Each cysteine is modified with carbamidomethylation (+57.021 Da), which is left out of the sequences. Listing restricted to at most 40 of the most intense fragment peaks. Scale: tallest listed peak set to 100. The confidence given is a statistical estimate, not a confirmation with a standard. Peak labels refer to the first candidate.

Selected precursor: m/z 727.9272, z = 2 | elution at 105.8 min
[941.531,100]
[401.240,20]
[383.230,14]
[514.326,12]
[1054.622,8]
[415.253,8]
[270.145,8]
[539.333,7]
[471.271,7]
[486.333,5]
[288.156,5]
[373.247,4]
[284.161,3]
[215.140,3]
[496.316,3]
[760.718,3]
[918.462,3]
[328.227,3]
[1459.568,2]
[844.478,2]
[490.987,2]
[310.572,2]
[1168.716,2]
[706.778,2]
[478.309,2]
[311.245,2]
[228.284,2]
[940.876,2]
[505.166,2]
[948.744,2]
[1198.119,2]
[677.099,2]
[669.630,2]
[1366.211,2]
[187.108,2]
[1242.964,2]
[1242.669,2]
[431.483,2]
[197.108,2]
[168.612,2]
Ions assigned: [(187.11, "b2"), (215.14, "internal-TL"), (270.15, "b3-H2O"), (288.16, "b3"), (373.25, "a4"), (383.23, "b4-H2O"), (401.24, "b4"), (471.27, "y8++"), (486.33, "a5"), (496.32, "b5-H2O"), (514.33, "b5"), (844.48, "y7"), (941.53, "y8"), (1054.62, "y9")]
Proposed peptides: {"VSTLIPPKVVSSK[Succinyl]": "outside chance, 30%", "VSTLIPPK[Succinyl]VVSSK": "outside chance, 10%"}
Observed mass: 1453.840 Da

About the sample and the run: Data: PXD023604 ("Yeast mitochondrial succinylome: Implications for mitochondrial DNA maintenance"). The sample is from Saccharomyces cerevisiae. Conditions of this sample: material: mitochondria (mitoplasts); genotype: wild type; extract: anti-succinyllysine enrichment. The digest was prepared with trypsin. How were the spectra acquired? On LTQ Orbitrap Elite, using HCD.